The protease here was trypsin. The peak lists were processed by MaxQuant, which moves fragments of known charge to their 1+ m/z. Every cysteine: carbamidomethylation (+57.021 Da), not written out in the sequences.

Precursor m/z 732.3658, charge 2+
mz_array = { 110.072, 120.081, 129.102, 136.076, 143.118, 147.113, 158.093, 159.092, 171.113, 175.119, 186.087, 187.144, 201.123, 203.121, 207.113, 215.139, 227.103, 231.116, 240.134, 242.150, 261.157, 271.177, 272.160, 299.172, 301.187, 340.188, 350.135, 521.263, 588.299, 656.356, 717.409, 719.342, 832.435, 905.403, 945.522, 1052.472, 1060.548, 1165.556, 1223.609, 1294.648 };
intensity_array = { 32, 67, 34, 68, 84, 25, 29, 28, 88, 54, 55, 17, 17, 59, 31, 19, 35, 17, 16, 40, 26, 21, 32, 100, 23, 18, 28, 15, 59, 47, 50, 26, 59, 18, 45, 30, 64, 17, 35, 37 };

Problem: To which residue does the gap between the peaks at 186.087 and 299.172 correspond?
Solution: Delta = 113.085; match: leucine or isoleucine (L/I) (residue mass 113.084).

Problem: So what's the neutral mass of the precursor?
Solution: 1462.717 Da, i.e. (m/z − 1.00728) × 2.

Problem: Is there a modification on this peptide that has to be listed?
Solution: None to report.

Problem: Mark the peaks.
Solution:
* 147.113 = y1 +K
* 261.157 = y2 +N
* 588.299 = y5 +PTE
* 719.342 = y6 +M
* 905.403 = y8 +AD
* 1052.472 = y9 +F
* 1165.556 = y10 +L
* 186.087 = b2 +NA
* 299.172 = b3 +L
* 129.102 = y1-H2O
* 158.093 = a2
* 271.177 = a3
* 120.081 = imm(F)

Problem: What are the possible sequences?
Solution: NALLFADMPTENK (high, 99%)

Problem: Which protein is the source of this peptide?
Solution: RNA polymerase-associated protein CTR9 homolog (LOC118276253, A0A9R0DES7, Spodoptera frugiperda), residues 880 to 892 (shared; other genes: 2).

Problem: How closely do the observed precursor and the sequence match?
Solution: The theoretical value, m/z 732.3636, yields a relative error of +3.0 ppm.